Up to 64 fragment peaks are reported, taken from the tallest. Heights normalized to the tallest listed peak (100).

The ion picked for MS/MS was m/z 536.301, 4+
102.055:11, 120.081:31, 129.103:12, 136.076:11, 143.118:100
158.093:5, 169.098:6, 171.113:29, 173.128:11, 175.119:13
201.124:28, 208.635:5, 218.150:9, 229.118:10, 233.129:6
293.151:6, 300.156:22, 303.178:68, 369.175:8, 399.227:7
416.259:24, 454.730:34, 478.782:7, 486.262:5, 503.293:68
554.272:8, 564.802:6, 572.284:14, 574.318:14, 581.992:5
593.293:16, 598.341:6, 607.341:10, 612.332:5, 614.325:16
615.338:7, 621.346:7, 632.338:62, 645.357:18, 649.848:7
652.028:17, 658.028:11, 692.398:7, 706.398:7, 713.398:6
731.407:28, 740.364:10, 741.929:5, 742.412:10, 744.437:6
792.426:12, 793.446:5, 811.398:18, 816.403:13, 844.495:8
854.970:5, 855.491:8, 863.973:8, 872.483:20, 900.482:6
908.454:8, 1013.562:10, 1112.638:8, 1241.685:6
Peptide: GIEVSALKKNEEIVESLGAR (prob. 99%)
Modifications: none
Elemental formula: C92H160N26O32
Explained intensity: 61%
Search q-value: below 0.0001
Protein: DNA-directed RNA polymerase subunit beta' (rpoC, F0RA29)
Position in protein: 830-849
Taxon: Cellulophaga lytica
Order not fixed by the main ion series: G1-I2, L7-E12, G18-A19
Ion assignments:
102.055:11 [imm. E], 120.081:31 [?], 129.103:12 [?], 136.076:11 [?], 143.118:100 [a2]
158.093:5 [y1-17], 169.098:6 [?], 171.113:29 [b2], 173.128:11 [SL-28 internal], 175.119:13 [y1]
201.124:28 [SL internal], 208.635:5 [y4^2], 218.150:9 [?], 229.118:10 [EV internal], 233.129:6 [?]
293.151:6 [?], 300.156:22 [b3], 303.178:68 [y3], 369.175:8 [?], 399.227:7 [b4]
416.259:24 [y4], 454.730:34 [?], 478.782:7 [?], 486.262:5 [b5], 503.293:68 [y5]
554.272:8 [?], 564.802:6 [?], 572.284:14 [?], 574.318:14 [?], 581.992:5 [y16^3]
593.293:16 [?], 598.341:6 [?], 607.341:10 [?], 612.332:5 [?], 614.325:16 [y6-18]
615.338:7 [?], 621.346:7 [?], 632.338:62 [y6], 645.357:18 [?], 649.848:7 [b12^2]
652.028:17 [?], 658.028:11 [y18^3], 692.398:7 [?], 706.398:7 [b13^2], 713.398:6 [y7-18]
731.407:28 [y7], 740.364:10 [?], 741.929:5 [?], 742.412:10 [?], 744.437:6 [?]
792.426:12 [?], 793.446:5 [y14^2], 811.398:18 [?], 816.403:13 [?], 844.495:8 [y8]
854.970:5 [b16-18^2], 855.491:8 [?], 863.973:8 [b16^2], 872.483:20 [y16^2], 900.482:6 [?]
908.454:8 [?], 1013.562:10 [?], 1112.638:8 [?], 1241.685:6 [?]

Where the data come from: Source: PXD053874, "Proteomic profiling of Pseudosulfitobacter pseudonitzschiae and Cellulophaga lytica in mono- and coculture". Species listed for the study: Cellulophaga lytica and Pseudosulfitobacter pseudonitzschiae. The digestion used trypsin. Acquisition details: instrument Orbitrap Exploris 480, fragmentation HCD.